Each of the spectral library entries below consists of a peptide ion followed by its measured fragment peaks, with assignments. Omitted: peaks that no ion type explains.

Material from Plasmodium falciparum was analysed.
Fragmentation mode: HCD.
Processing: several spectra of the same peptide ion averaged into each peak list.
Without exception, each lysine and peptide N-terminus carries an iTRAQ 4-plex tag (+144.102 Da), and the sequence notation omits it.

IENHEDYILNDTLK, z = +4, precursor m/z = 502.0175
102.056 12 imm. E
110.072 24 imm. H
136.077 30 imm. Y
145.109 13 intact tag
202.084 6 int(ND-CO)
230.079 11 int(ND)
258.195 4 b1+
291.217 100 y1+
319.675 6 b4++
384.197 8 b5++
404.302 49 y2+
433.199 4 b6-NH3++
441.711 61 b6++
505.351 6 y3+
523.243 26 b7++
579.786 4 b8++
882.414 4 b6+
Probability: 0.99